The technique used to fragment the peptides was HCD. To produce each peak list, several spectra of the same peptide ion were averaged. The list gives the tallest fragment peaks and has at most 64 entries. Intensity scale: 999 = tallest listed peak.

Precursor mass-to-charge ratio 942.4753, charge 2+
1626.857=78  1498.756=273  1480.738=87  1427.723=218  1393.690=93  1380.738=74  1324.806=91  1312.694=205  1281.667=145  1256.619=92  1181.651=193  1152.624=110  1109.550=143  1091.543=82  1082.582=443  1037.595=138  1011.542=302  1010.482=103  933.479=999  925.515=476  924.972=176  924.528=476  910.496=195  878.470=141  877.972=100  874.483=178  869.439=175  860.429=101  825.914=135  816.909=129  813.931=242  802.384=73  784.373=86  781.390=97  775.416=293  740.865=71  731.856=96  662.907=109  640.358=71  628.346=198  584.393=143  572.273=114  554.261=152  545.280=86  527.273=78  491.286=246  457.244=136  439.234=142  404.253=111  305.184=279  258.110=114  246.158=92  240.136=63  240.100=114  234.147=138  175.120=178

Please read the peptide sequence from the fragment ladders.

At charge 2+, a precursor m/z of 942.4753 gives a neutral mass of 1882.936 Da.

y fragments, read from the C-terminus, starting with one water and one proton (19.018):
y2 234.147: +215.129 = a gap that may be K + S (this step gives no order)
y3 305.184: +71.037 = A
y4 404.253: +99.069 = V
y5 491.286: +87.033 = S
y6 628.346: +137.060 = H
y7 775.416: +147.070 = F
y8 874.483: +99.067 = V
y9 1011.542: +137.059 = H
y10 1082.582: +71.040 = A
y11 1181.651: +99.069 = V
y12 1312.694: +131.043 = M
y13 1427.723: +115.029 = D
y14 1498.756: +71.033 = A
y15 1626.857: +128.101 = K
Difference between MH+ and the last y ion: 257.09 = a gap that may be E + Q (this step gives no order)

Reading from the N-terminal end, the b series starts at a proton (1.007):
b2 258.110: +257.103 = a gap that may be A + W, or E + Q (this step gives no order)
b4 457.244: +199.134 = a gap that may be A + K (this step gives no order)
b5 572.273: +115.029 = D
b7 802.384: +230.111 = a gap that may be M + V (this step gives no order)
b9 1010.482: +208.098 = a gap that may be A + H (this step gives no order)
b10 1109.550: +99.068 = V
b11 1256.619: +147.069 = F
b12 1393.690: +137.071 = H

Together the steps give <257.103>KADMVAHVFHSVA<215.129>, with each open stretch written as its mass.

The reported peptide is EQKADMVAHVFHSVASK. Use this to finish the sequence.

257.103: EQ, 257.101 by calculation
215.129: SK, 215.127 by calculation
The whole peptide comes to 1882.936 Da, against 1882.936 measured.

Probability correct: 99%
Peaks accounted for: 234.147 y2; 240.100 b2-H2O; 258.110 b2; 305.184 y3; 404.253 y4; 439.234 b4-H2O; 457.244 b4; 491.286 y5; 554.261 b5-H2O; 572.273 b5; 628.346 y6; 731.856 b13-H2O++; 740.865 b13++; 775.416 y7; 781.390 b14-H2O++; 784.373 b7-H2O; 802.384 b7; 813.931 y15++; 816.909 b15-H2O++; 825.914 b15++; 860.429 b16-H2O++; 874.483 y8; 933.479 precursor-H2O++; 1010.482 b9; 1011.542 y9; 1082.582 y10; 1091.543 b10-H2O; 1109.550 b10; 1181.651 y11; 1256.619 b11; 1312.694 y12; 1393.690 b12; 1427.723 y13; 1498.756 y14; 1626.857 y15